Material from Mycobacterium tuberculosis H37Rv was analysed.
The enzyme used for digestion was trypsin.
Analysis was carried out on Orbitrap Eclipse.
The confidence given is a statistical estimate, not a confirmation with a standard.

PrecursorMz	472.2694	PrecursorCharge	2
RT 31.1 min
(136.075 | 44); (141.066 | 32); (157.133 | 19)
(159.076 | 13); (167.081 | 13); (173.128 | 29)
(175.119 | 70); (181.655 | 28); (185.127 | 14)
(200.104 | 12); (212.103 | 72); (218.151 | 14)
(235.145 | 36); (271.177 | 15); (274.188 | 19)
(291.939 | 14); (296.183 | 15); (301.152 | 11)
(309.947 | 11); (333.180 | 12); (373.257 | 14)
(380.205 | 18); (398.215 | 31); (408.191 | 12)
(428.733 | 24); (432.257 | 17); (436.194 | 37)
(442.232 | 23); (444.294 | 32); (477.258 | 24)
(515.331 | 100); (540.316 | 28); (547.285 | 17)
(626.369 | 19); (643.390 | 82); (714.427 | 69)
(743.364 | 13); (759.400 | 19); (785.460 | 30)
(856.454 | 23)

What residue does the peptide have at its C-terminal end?
Arginine, R.

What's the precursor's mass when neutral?
942.524 Da, obtained as 2 × (m/z − 1.00728).

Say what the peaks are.
- 175.119: y(1)+
- 274.188: y(2)+
- 373.257: y(3)+
- 444.294: y(4)+
- 515.331: y(5)+
- 643.390: y(6)+
- 714.427: y(7)+
- 785.460: y(8)+
- 159.076: b(2)+
- 301.152: b(4)+
- 626.369: y(6)-NH3+
- 141.066: b(2)-H2O+
- 212.103: b(3)-H2O+
- 200.104: AQ internal

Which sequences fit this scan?
GTAAQAAVVR
How sure: confident, 99%
Other candidates: nothing close

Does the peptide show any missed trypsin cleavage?
No.